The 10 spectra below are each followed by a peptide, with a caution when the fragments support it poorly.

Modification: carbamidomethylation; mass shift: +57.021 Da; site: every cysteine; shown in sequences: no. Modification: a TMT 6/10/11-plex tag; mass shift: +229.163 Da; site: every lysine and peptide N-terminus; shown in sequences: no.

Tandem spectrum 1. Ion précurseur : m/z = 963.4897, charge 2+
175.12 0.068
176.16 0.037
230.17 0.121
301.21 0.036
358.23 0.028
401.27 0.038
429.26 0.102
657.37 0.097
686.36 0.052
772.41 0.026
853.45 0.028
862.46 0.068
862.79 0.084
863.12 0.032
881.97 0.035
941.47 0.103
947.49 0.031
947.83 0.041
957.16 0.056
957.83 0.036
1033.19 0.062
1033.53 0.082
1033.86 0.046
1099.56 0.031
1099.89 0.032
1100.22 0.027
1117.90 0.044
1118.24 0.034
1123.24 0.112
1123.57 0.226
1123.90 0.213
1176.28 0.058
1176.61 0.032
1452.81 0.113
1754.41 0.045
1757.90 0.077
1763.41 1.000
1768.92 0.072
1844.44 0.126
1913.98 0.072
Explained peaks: no assignments
Plausible peptides: no peptide assigned

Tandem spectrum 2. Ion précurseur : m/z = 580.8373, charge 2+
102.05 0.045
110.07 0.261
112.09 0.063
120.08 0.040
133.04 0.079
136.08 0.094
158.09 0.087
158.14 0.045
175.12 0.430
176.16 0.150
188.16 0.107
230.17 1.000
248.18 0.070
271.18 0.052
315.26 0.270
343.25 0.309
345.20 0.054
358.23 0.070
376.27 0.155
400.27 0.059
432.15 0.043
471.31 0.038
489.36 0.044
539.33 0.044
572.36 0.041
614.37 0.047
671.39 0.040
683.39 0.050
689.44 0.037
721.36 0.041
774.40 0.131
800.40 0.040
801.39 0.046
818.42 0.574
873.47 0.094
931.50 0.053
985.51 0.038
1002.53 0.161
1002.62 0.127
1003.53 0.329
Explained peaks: immonium R-NH3 = 112.09; immonium C(cam) = 133.04; y1-NH3 = 158.09; y1 = 175.12; cleaved tag = 230.17; y2-NH3 = 271.18; a1 = 315.26; b1 = 343.25; int PSSC = 432.15; b4 = 614.37; y6 = 721.36; b5 = 774.40; y7-H2O = 800.40; y7-NH3 = 801.39; y7 = 818.42; b6 = 873.47
Plausible peptides: {"LPSSCVLR": "good"}
Formula: C47[13C]4H90N13[15N]O14S
Share of listed intensity explained: 61%
Source protein: FHA domain-containing protein (NEMVEDRAFT_v1g118153, A7SH29)
Protein positions: 89-96

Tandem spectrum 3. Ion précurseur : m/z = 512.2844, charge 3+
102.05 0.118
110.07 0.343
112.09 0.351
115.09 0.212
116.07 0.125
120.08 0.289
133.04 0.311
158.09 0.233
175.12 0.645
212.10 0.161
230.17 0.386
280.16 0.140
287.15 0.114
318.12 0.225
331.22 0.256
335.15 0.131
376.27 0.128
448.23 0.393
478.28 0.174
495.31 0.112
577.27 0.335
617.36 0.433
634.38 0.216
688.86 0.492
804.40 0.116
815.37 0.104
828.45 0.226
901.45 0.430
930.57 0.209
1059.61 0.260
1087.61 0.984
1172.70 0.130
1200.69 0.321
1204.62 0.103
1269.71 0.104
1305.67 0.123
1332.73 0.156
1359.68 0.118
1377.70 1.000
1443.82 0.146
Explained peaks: immonium E = 102.05; immonium R-NH3 = 112.09; immonium F = 120.08; immonium C(cam) = 133.04; y1-NH3 = 158.09; y1 = 175.12; int PN = 212.10; cleaved tag = 230.17; y2-NH3 = 318.12; b1 = 331.22; y2 = 335.15; y3 = 448.23; b2 = 478.28; y4 = 577.27; b3-NH3 = 617.36; b3 = 634.38; y6 = 804.40; b5-NH3 = 828.45; y7 = 901.45; a7 = 1059.61; b7 = 1087.61; a8 = 1172.70; b8 = 1200.69; y9 = 1204.62
Plausible peptides: {"TFRPNIELCR": "firm"}
Formula: C64[13C]4H112N19[15N]O18S
Share of listed intensity explained: 67%
Source protein: Tektin (NEMVEDRAFT_v1g243989, A7SAK1)
Protein positions: 321-330

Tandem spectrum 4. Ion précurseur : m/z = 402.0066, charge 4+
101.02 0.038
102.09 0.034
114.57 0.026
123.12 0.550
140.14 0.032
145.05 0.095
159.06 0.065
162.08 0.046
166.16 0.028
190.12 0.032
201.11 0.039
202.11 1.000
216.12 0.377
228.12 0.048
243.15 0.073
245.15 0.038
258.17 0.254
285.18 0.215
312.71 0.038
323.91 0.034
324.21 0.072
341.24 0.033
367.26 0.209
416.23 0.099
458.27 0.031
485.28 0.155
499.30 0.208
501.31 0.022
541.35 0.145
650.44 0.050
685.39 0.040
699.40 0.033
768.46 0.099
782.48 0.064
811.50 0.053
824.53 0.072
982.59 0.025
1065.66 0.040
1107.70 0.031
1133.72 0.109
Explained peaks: no assignments
Plausible peptides: none found

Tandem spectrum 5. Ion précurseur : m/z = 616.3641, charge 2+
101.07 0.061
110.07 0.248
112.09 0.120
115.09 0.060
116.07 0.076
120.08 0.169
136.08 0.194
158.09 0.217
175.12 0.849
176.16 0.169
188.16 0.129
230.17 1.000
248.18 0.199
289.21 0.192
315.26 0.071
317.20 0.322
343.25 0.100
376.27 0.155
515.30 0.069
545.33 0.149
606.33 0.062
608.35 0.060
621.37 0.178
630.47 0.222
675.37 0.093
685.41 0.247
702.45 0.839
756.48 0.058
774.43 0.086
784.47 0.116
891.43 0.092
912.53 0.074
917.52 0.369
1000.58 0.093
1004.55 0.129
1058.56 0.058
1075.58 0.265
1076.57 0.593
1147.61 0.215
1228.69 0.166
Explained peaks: no assignments
Plausible peptides: no peptide assigned

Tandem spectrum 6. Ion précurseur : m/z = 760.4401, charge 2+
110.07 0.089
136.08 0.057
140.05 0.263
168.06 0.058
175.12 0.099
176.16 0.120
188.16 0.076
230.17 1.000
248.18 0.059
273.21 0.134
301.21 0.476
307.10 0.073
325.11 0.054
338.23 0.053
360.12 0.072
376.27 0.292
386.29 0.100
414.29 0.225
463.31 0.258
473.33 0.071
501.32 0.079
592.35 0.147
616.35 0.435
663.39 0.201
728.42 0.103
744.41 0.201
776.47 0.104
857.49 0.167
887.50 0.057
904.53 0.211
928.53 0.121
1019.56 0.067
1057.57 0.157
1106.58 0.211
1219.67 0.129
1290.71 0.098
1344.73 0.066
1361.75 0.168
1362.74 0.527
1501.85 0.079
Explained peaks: no assignments
Plausible peptides: no peptide assigned

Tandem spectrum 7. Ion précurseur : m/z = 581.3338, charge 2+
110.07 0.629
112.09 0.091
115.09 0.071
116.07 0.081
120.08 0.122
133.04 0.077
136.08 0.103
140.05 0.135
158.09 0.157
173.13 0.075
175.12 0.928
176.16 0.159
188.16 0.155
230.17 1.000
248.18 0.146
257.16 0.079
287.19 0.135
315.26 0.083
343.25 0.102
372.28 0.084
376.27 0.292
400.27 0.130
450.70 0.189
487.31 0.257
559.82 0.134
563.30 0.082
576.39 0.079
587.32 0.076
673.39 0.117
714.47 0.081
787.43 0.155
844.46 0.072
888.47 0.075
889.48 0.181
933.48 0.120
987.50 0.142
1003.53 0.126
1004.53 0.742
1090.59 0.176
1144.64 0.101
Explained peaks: immonium R-NH3 = 112.09; y1-NH3 = 158.09; y1 = 175.12; cleaved tag = 230.17; y2-NH3 = 257.16; b1 = 287.19; a2 = 372.28; b2 = 400.27; b3 = 487.31; b4 = 673.39; b5 = 787.43; b6 = 888.47
Plausible peptides: {"GISWNTVR": "good"}
Formula: C49[13C]4H85N14[15N]O14
Share of listed intensity explained: 41%
Source protein: Uncharacterized protein (NEMVEDRAFT_v1g135062, A7SWB2)
Protein positions: 59-66

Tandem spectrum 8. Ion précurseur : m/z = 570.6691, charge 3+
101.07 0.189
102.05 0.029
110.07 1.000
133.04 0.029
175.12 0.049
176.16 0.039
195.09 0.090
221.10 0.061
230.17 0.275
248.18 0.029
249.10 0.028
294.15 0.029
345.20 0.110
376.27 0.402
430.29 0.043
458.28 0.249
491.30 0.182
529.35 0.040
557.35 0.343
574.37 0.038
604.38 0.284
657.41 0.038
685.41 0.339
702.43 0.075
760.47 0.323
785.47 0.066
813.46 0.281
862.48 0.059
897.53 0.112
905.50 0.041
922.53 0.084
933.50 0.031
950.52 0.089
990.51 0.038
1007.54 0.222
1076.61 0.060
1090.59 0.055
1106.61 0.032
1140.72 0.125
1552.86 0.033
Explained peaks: immonium Q = 101.07; immonium H = 110.07; int HG = 195.09; cleaved tag = 230.17; int HGV = 294.15; b1 = 345.20; y1 = 376.27; a2 = 430.29; b2 = 458.28; y2 = 491.30; a3 = 529.35; b3 = 557.35; y3 = 604.38; a4 = 657.41; b4 = 685.41; y5 = 760.47; a5 = 785.47; b5 = 813.46; y6 = 897.53; a6 = 922.53; b6-NH3 = 933.50; b6 = 950.52; b7-NH3 = 990.51; b7 = 1007.54; b8 = 1106.61
Plausible peptides: {"DLVQQHGVLDK": "firm"}
Formula: C70[13C]8H130N18[15N]2O22
Share of listed intensity explained: 87%
Source protein: Ubiquitin-like domain-containing protein (NEMVEDRAFT_v1g193641, A7SUE6)
Protein positions: 323-333

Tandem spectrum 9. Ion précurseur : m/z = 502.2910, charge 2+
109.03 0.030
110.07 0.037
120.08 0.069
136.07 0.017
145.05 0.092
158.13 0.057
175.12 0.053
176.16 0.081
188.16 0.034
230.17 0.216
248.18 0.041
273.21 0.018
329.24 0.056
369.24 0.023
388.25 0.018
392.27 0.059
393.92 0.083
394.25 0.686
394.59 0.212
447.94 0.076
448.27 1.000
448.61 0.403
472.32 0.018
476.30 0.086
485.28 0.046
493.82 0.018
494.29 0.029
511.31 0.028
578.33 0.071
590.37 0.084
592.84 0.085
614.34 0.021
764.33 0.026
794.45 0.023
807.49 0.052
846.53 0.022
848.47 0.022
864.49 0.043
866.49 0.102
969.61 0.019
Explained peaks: no assignments
Plausible peptides: unidentified

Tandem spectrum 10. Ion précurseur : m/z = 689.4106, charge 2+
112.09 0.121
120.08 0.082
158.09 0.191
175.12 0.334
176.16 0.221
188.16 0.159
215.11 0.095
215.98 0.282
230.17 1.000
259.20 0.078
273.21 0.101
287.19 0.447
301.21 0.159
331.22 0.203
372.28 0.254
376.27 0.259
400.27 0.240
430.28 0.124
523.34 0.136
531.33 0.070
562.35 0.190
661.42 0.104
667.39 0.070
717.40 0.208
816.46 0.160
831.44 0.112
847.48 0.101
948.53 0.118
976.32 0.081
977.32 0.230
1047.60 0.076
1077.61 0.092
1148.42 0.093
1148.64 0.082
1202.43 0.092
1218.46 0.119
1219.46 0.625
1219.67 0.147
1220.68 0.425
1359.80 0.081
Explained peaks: immonium F = 120.08; cleaved tag = 230.17; a1 = 273.21; b1 = 301.21; y1 = 376.27; y2 = 523.34; y8 = 1077.61
Plausible peptides: {"APTVAADFK": "tentative"}

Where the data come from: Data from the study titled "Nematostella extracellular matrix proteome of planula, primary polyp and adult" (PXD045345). Sample: Nematostella vectensis. The sample was digested using trypsin. Source instrument: Q Exactive.